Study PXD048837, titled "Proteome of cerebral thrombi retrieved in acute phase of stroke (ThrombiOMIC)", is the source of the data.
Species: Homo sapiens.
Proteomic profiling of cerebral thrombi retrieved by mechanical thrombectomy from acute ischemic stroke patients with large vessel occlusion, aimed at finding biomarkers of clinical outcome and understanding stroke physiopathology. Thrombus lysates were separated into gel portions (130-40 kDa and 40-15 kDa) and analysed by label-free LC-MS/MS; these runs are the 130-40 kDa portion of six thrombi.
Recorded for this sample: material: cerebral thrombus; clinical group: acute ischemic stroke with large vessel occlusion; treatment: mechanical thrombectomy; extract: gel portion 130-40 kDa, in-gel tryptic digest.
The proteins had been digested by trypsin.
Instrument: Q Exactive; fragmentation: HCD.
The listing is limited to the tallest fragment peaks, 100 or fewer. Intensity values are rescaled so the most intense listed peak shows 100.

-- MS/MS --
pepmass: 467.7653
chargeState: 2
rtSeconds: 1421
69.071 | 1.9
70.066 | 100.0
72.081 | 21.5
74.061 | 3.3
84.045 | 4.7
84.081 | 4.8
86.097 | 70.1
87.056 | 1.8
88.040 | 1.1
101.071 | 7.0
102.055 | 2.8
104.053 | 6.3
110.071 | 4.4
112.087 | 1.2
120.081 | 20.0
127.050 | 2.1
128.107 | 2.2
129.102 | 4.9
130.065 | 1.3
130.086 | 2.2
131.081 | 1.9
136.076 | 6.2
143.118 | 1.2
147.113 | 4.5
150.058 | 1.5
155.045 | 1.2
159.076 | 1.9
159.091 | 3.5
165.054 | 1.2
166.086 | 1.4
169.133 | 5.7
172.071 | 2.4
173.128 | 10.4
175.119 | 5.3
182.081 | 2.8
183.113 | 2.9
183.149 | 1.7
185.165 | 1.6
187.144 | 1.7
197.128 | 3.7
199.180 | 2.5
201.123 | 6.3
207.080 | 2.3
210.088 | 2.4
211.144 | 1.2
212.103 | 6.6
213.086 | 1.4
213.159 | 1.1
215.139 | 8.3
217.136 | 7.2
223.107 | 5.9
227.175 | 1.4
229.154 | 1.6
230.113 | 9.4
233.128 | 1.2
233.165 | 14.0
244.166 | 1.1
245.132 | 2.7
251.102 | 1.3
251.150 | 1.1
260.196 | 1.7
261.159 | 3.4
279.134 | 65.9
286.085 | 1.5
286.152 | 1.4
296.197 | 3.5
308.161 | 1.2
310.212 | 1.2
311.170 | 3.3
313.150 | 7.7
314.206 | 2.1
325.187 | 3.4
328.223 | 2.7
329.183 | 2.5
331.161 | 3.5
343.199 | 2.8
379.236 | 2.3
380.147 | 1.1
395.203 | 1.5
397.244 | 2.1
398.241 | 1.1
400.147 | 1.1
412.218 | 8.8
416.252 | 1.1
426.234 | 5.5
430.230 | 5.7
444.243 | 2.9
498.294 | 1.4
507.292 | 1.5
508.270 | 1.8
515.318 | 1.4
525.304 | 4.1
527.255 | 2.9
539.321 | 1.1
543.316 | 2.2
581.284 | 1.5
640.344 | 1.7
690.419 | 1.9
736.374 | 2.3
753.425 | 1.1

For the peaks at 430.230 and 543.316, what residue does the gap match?
Gap 113.086: leucine or isoleucine (L/I), residue mass 113.084.

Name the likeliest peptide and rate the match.
VTQTLIPY, 98%

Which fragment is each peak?
m/z 182.081: y(1)
m/z 279.134: y(2)
m/z 201.123: b(2)
m/z 329.183: b(3)
m/z 430.230: b(4)
m/z 543.316: b(5)
m/z 183.113: b(2)-18
m/z 311.170: b(3)-18
m/z 412.218: b(4)-18
m/z 525.304: b(5)-18
m/z 173.128: a(2)
m/z 515.318: a(5)
m/z 183.149: internal-IP-28
m/z 187.144: internal-TL-28
m/z 197.128: internal-TL-18
m/z 199.180: internal-LI-28
m/z 211.144: internal-IP
m/z 212.103: internal-TQ-18
m/z 215.139: internal-TL
m/z 227.175: internal-LI
m/z 230.113: internal-TQ
m/z 310.212: internal-TLI-18
m/z 313.150: internal-TQT-18
m/z 325.187: internal-QTL-18
m/z 328.223: internal-TLI
m/z 331.161: internal-TQT
m/z 343.199: internal-QTL
m/z 444.243: internal-TQTL
m/z 70.066: imm. P
m/z 72.081: imm. V
m/z 74.061: imm. T
m/z 84.045: imm. Q-17
m/z 86.097: imm. L/I
m/z 101.071: imm. Q
m/z 136.076: imm. Y